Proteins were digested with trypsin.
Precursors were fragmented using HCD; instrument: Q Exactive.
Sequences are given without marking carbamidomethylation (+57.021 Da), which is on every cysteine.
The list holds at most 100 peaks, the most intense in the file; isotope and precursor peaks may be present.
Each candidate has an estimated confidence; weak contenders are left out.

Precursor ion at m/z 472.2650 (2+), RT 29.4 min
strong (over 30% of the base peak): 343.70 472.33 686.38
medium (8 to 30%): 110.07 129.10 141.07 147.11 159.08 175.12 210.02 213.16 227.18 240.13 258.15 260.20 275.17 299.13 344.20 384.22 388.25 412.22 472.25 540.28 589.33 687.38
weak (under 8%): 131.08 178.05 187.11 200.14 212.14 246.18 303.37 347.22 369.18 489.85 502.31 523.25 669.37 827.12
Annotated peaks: 147.11 y1 +K, 275.17 y2 +Q, 388.25 y3 +I, 502.31 y4 +N, 589.33 y5 +S, 686.38 y6 +P, 343.70 y6^2+, 159.08 b2 +AS, 258.15 b3 +V, 669.37 b7, 129.10 y1-H2O, 384.22 y7-H2O^2+, 141.07 b2-H2O, 240.13 b3-H2O, 131.08 a2, 187.11 internal SV, 299.13 internal PSN, 412.22 internal PSNI, 540.28 internal PSNIQ, 344.20 y6^2+ 13C, 687.38 y6 13C
First choice: ASVPSNIQK [confident]
Molecular formula: C40H70N12O14
Monoisotopic mass: 942.5134 Da
Precursor error: +2.1 ppm
Backbone bonds with an ion: 7 of 8
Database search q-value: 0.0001
Measured neutral mass: 942.515 Da
Stretches of unproven order: A1-S2